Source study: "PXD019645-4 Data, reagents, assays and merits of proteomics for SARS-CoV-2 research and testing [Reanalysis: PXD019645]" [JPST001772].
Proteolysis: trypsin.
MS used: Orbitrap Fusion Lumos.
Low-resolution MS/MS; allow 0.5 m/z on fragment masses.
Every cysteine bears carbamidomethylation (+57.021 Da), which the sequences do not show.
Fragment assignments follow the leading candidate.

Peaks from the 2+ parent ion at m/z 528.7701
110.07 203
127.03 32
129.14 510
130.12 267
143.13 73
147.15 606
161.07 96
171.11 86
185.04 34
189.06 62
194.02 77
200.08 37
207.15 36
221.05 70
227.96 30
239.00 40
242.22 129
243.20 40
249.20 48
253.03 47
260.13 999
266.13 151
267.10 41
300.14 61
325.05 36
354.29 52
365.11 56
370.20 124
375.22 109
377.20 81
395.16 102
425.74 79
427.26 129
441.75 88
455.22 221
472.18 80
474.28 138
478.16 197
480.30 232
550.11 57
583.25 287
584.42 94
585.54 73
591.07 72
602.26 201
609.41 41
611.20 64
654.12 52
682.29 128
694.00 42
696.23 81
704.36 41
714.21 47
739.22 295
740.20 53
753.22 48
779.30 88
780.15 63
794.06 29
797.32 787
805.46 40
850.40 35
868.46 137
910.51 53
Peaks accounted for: 147.15 = y1 +K, 260.13 = y2 +L, 375.22 = y3 +D, 474.28 = y4 +V, 602.26 = y5 +Q, 370.20 = y6^2 +H, 868.46 = y7 +E, 478.16 = y8^2 +S, 189.06 = b2 +TS, 455.22 = b4 +EH, 583.25 = b5 +Q, 682.29 = b6 +V, 797.32 = b7 +D, 910.51 = b8 +L, 129.14 = y1-H2O, 242.22 = y2-H2O, 850.40 = y7-H2O, 171.11 = b2-H2O, 300.14 = b3-H2O, 779.30 = b7-H2O, 161.07 = a2, 110.07 = imm. H, 584.42 = b5 M+1
Candidate: TSEHQVDLK [confident, 99%]
Mods: none | Chemical formula: C44H73N13O17 | Theoretical neutral mass: 1055.5247 Da | Bonds covered: 8 of 8 | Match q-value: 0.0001 | Neutral mass: 1055.526 Da | Order not shown by the fragments: none